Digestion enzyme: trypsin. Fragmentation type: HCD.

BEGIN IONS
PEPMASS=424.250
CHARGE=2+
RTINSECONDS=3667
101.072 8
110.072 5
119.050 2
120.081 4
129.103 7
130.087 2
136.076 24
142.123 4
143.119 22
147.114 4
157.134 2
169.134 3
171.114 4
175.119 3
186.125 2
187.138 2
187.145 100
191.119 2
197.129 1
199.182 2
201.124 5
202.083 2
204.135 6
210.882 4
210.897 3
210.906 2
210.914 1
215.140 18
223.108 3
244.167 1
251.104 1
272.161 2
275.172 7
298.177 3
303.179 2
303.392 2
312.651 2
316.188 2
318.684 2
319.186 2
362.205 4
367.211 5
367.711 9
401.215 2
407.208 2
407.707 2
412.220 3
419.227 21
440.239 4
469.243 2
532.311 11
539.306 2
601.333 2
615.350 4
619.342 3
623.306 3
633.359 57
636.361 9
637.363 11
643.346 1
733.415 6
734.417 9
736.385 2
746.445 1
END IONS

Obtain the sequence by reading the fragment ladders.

The precursor, m/z 424.250 with charge state 2+, has neutral mass 846.485 Da.

The y ions, taken from the C-terminus, build up from water plus a proton (19.018):
y1 147.114: +128.096 = K
y2 204.135: +57.021 = G
y3 275.172: +71.037 = A
y4 362.205: +87.033 = S
y5 419.227: +57.022 = G
y6 532.311: +113.084 = L/I
y7 633.359: +101.048 = T
y8 746.445: +113.086 = L/I
Remainder from the last y ion to MH+: 101.05 = T

b series, read from the N-terminus, beginning at a proton (1.007):
b2 215.140: +214.133 = a gap consistent with L/I + T
b3 316.188: +101.048 = T

The matching peptide is TITLGSAGK; 846.481 Da is its calculated mass. These steps cannot tell L from I.

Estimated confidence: 99%
Identified fragments: {"y1": 147.114, "y2": 204.135, "y3": 275.172, "y4": 362.205, "y5": 419.227, "y6": 532.311, "y7": 633.359, "y8": 746.445, "b2": 215.140, "b3": 316.188, "y1-H2O": 129.103, "y1-NH3": 130.087, "y2-H2O": 186.125, "y5-H2O": 401.215, "y7-H2O": 615.350, "b2-H2O": 197.129, "b3-H2O": 298.177, "a2": 187.145, "internal TLG": 272.161}
Looks chimeric with: GLYSNPPVHGAR, charge 3, m/z 423.22; its peaks: b2 171.114, y1 175.119, y3 303.179, y4 440.239, y5 539.306, y6 636.361, y7 733.415